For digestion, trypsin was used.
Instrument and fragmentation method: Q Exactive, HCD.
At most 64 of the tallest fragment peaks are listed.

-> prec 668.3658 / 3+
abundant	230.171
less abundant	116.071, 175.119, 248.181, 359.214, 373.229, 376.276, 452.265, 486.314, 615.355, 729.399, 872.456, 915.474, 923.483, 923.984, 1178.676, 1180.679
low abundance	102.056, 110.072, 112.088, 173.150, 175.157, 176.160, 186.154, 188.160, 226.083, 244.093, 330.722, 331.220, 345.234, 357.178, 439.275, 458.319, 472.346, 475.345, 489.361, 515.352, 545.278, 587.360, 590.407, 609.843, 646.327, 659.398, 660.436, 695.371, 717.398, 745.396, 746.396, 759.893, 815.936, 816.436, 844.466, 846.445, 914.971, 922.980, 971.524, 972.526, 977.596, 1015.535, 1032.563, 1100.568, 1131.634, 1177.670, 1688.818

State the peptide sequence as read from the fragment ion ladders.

Precursor m/z = 668.3658, charge = 3+, neutral mass = 2002.076 Da.

y series from the C-terminal end, starting value H2O + H+ (19.018):
y1 175.119: +156.101 = R
y3 660.436: +485.317 = possibly K(+229.16) + Q (order not shown)
y(n) 1032.563: +372.127 = a stretch that the mass alone does not identify
y(n) 1131.634: +99.071 = V
End of the y ladder to MH+: 871.45 = a stretch that the mass alone does not identify

b fragments, read from the N-terminus, starting with one proton (1.007):
b1 373.229: +372.222 = E(+14.02) with the terminal +229.16
b2 486.314: +113.085 = L/I
b3 615.355: +129.041 = E
b4 729.399: +114.044 = N
b5 872.456: +143.057 = E(+14.02)
b6 971.524: +99.068 = V
b7 1100.568: +129.044 = E

The complement of y 660.436 lies 243.09 from b 1100.568: possibly D + Q, or E + N, or G + W (order not shown)

Together the steps give (tmt)-E(me)LENE(me)VE{243.09}{485.317}R, with each open stretch written as its mass. Any L could be I.

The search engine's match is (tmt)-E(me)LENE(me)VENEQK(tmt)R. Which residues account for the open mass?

- NE: calculated 243.086, observed 243.09
- QK(tmt): calculated 485.316, observed 485.317
Peptide mass: 2002.074 Da (calculated).

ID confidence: probable
Ions assigned: cleaved tag at 230.171; b4 at 729.399; b1 at 373.229; y1 at 175.119; b5 at 872.456; y5^2 at 452.265; b3 at 615.355; b2 at 486.314; b6 13C at 972.526; y11^2 13C at 816.436; a1 at 345.234; b6 at 971.524; y3^2 at 330.722; y11^2 at 815.936; a5 at 844.466; y3 at 660.436; y2-17 at 515.352; imm(E) at 102.056; y6-17 at 1015.535; y7 at 1131.634; y6 at 1032.563; a2 at 458.319; imm(R-17) at 112.088; b7 at 1100.568; int(LEN) at 357.178; a3 at 587.360